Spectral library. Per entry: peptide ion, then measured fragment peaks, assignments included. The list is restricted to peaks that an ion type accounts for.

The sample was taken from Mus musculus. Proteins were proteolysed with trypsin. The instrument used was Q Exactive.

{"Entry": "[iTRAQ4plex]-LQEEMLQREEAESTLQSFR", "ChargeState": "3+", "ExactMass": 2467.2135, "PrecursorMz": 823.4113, "peakList": [[101.071, 41, "imm(Q)"], [102.055, 29, "imm(E)"], [104.053, 16, "imm(M)"], [112.087, 27, "imm(R-NH3)"], [120.081, 63, "imm(F)"], [145.109, 100, "whole tag"], [158.093, 32, "y1-NH3"], [175.119, 100, "y1"], [207.113, 29, "int SF-CO"], [230.198, 31, "a1"], [235.108, 16, "int SF"], [242.150, 33, "int LQ"], [258.108, 14, "int QE"], [258.193, 41, "b1"], [305.161, 26, "y2-NH3"], [322.187, 13, "y2"], [386.253, 20, "b2"], [387.151, 19, "int QEE"], [392.193, 15, "y3-NH3"], [409.219, 28, "y3"], [515.295, 27, "b3"], [520.251, 14, "y4-NH3"], [537.279, 22, "y4"], [644.338, 64, "b4"], [650.361, 18, "y5"], [726.857, 12, "y12^2"], [775.377, 51, "b5"], [815.897, 19, "b12^2"], [838.441, 60, "y7"], [847.429, 11, "y14^2"], [850.905, 13, "b13-NH3^2"], [912.949, 37, "y15^2"], [967.479, 28, "y8"], [968.964, 12, "y16-NH3^2"], [977.473, 35, "y16^2"], [1038.520, 44, "y9"], [1041.986, 35, "y17^2"], [1042.493, 48, "y17^2+i"], [1097.014, 26, "y18-H2O^2"], [1097.514, 63, "y18-NH3^2"], [1106.021, 49, "y18^2"], [1106.522, 83, "y18^2+i"], [1167.561, 25, "y10"], [1278.591, 12, "y11-H2O"], [1296.611, 22, "y11"]]}
Reliability: confident, 99%

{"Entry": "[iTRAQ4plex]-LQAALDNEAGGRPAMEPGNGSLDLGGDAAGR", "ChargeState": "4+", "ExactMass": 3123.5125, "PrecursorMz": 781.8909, "peakList": [[102.055, 16, "imm(E)"], [112.087, 7, "imm(R-NH3)"], [127.087, 4, "int PG-CO"], [145.109, 22, "whole tag"], [155.082, 10, "int PG"], [158.093, 9, "y1-NH3"], [169.097, 8, "int PA"], [173.129, 4, "int SL-CO"], [175.119, 25, "y1"], [201.124, 13, "int SL"], [215.114, 7, "y2-NH3"], [229.118, 9, "int LD"], [230.077, 9, "int DN"], [230.198, 4, "a1"], [232.140, 14, "y2"], [244.093, 10, "int NE"], [258.195, 10, "b1"], [269.124, 15, "int PGN"], [303.179, 7, "y3"], [326.146, 9, "int PGNG"], [374.215, 66, "y4"], [386.252, 20, "b2"], [457.289, 37, "b3"], [489.240, 6, "y5"], [528.328, 44, "b4"], [546.264, 24, "y6"], [603.285, 100, "y7"], [641.412, 16, "b5"], [670.854, 9, "b12^2"], [716.369, 47, "y8"], [746.388, 7, "b14-NH3^2"], [754.900, 7, "b14^2"], [756.440, 19, "b6"], [820.421, 8, "b15^2"], [831.396, 48, "y9"], [870.480, 6, "b7"], [876.437, 4, "b16-NH3^2"], [884.946, 17, "b16^2"], [944.479, 12, "y10"], [999.519, 7, "b8"]]}
Reliability: probable, 90%